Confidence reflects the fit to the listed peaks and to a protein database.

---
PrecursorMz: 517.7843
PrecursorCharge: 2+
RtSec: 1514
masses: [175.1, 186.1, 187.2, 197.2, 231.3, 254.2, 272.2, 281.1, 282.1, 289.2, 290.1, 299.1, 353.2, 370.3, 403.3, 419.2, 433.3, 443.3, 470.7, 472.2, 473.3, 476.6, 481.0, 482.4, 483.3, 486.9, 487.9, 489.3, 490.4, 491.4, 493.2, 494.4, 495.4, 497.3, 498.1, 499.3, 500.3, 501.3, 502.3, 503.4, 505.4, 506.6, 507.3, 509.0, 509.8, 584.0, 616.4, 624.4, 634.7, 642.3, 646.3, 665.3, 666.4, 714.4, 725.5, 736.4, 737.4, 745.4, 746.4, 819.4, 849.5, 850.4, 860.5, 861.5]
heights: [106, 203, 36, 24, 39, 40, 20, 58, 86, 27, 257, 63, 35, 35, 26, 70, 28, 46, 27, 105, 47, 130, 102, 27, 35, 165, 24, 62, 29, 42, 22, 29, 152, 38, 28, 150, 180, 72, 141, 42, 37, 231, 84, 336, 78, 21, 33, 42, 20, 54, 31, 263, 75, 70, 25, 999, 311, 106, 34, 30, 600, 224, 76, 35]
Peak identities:
* 175.1 = y1
* 290.1 = y2
* 419.2 = y3
* 665.3 = y5
* 736.4 = y6
* 849.5 = y7
* 186.1 = b1
* 299.1 = b2
* 370.3 = b3
* 616.4 = b5
* 745.4 = b6
* 860.5 = b7
* 272.2 = y2-H2O
* 281.1 = b2-H2O
* 282.1 = b2-NH3
* 353.2 = b3-NH3
* 499.3 = b4-H2O
* 500.3 = b4-NH3
* 489.3 = a4
* 509.0 = p-H2O²⁺
* 501.3 = b4-NH3 iso1
* 666.4 = y5 iso1
* 737.4 = y6 iso1
* 746.4 = b6 iso1
* 850.4 = y7 iso1
* 861.5 = b7 iso1
Hits:
1. (+57.02)-KLAFVEDR	65%
2. K(+57.02)LAFVEDR	20%
From protein: Type 1 encapsulin shell protein (enc, I6WZG6); Residues: 110-117; Taxon: Mycobacterium tuberculosis; Precursor neutral mass: 1033.554 Da

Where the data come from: This sample is of Mycobacterium tuberculosis variant bovis BCG origin. Recorded for this sample: strain: BCG; material: membrane vesicles; extract: SDS-PAGE in-gel tryptic digest. The protease here was trypsin. Analysis was carried out on LTQ Orbitrap Velos Pro. MS2 resolution: low (0.5 m/z tolerance).